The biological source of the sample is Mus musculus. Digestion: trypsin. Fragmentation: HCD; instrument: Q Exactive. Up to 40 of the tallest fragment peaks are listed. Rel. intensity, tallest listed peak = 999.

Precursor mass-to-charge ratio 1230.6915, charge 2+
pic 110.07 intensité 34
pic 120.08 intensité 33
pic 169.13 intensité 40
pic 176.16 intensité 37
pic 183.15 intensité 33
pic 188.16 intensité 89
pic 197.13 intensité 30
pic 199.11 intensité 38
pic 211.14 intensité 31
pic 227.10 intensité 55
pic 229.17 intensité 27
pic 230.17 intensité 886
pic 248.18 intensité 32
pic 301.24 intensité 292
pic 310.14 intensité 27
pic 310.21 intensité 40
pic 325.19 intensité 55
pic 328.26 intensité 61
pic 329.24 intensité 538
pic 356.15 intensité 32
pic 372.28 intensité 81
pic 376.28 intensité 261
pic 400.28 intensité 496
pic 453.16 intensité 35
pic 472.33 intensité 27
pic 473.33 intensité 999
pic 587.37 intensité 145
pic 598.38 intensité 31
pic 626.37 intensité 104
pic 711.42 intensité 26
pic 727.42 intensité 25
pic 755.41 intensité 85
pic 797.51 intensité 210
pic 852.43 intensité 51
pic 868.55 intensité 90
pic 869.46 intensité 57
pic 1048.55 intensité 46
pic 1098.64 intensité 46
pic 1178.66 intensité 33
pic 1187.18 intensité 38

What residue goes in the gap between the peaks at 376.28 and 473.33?
A residue mass of 97.05, that of proline (P), matches the observed gap of 97.05.

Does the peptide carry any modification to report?
Yes. To report: a TMT 6/10/11-plex tag on the N-terminus, oxidation on M8 and a TMT 6/10/11-plex tag on K18.

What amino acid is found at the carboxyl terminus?
K, that is, lysine.

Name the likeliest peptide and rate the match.
[TMT6plex]-VAPEEHPM[Oxidation]LLTEAPLNPK[TMT6plex]
Probability correct: 0.90
Runners-up: none in contention

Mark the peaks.
110.07 = immonium H, 183.15 = internal-PL-CO, 199.11 = internal-PE-CO, 211.14 = internal-PL, 227.10 = internal-PE, 230.17 = cleaved tag, 301.24 = a1, 325.19 = internal-PLN, 329.24 = b1, 356.15 = internal-PEE, 372.28 = a2, 376.28 = y1, 400.28 = b2, 473.33 = y2, 587.37 = y3, 598.38 = a4, 626.37 = b4, 727.42 = y11-H2O++, 755.41 = b5, 797.51 = y5, 868.55 = y6, 1098.64 = y8

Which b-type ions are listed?
b1, b2, b4 and b5.

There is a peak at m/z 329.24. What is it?
m/z 329.24 is assigned as b1, that is, the first residue (V), charge 1+.